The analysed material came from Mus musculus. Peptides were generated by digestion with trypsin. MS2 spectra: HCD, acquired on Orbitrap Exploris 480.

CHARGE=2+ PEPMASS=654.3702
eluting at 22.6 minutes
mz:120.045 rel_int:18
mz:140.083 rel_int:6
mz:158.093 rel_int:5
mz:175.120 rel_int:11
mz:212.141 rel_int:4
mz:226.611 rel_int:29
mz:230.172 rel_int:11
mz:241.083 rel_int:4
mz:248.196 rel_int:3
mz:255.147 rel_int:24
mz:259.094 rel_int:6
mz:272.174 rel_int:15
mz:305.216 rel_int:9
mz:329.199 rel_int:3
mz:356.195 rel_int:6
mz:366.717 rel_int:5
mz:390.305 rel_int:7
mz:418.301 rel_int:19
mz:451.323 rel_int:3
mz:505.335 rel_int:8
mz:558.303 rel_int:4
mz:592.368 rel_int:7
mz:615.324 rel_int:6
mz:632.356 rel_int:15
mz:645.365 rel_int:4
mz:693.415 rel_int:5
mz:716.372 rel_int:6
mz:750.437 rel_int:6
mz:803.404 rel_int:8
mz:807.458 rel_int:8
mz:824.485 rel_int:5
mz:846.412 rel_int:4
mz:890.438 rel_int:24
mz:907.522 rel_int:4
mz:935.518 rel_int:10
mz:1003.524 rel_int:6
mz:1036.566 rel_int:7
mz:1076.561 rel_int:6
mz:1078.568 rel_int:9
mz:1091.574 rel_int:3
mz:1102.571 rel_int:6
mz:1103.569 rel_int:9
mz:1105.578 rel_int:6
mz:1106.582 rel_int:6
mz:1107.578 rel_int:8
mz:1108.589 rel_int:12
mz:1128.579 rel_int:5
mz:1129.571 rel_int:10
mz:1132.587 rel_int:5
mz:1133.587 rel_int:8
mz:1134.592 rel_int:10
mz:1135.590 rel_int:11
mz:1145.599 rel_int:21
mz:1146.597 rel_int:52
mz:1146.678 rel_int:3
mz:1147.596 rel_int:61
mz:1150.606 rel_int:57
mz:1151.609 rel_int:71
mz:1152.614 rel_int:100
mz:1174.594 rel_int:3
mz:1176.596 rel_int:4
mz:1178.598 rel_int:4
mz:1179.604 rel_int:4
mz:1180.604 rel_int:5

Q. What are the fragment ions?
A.
158.093 → y1-NH3
175.120 → y1
255.147 → y2-NH3
272.174 → y2
305.216 → intact tag
356.195 → y3-NH3
390.305 → a1
418.301 → b1
505.335 → b2
558.303 → y5
592.368 → b3
615.324 → y6
645.365 → precursor-H2O^2
693.415 → b4
716.372 → y7
750.437 → b5
803.404 → y8
807.458 → b6
890.438 → y9
907.522 → a7
935.518 → b7
1036.566 → b8

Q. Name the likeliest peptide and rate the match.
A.
- (+304.21)-LSSTGGQTPR [99%]

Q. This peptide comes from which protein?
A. Protein IWS1 homolog (Iws1, Q8C1D8), residues 665 to 674.